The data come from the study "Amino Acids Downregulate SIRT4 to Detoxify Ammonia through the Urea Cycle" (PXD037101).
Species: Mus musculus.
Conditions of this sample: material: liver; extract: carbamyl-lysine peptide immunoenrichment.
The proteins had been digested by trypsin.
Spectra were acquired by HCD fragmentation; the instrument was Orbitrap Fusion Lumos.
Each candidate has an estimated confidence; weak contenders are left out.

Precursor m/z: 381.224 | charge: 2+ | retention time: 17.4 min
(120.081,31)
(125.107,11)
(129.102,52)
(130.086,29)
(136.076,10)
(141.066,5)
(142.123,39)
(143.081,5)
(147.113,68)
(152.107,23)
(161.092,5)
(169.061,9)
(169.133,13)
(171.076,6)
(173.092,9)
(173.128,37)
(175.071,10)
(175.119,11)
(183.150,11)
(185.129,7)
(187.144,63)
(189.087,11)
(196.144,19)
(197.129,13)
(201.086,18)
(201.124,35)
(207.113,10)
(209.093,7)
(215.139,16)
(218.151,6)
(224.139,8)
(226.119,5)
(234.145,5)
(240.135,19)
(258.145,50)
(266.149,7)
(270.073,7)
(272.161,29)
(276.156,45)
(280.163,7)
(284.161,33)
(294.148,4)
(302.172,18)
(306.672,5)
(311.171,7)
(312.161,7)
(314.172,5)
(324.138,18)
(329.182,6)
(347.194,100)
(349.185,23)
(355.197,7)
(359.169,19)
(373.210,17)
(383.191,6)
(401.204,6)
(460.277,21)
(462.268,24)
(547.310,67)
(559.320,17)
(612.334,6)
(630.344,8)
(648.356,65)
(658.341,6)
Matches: {"LTSIAEK": 0.99}
Theoretical neutral mass: 760.4331 Da | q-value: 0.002 | Precursor neutral mass: 760.433 Da | Order taken from the database: none
Peak labels: 347.194 y3, 147.113 y1, 547.310 y5, 648.356 y6, 187.144 a2, 129.102 y1-H2O, 258.145 y2-H2O, 276.156 y2, 173.128 int SI-CO, 201.124 int SI, 284.161 b3-H2O, 272.161 int SIA, 130.086 y1-NH3, 460.277 y4, 201.086 int AE, 302.172 b3, 373.210 int TSIA, 215.139 b2, 197.129 b2-H2O, 189.087 int TS, 173.092 int AE-CO, 630.344 y6-H2O, 185.129 int IA, 401.204 int SIAE, 329.182 y3-H2O, 171.076 int TS-H2O, 161.092 int TS-CO, 314.172 int IAE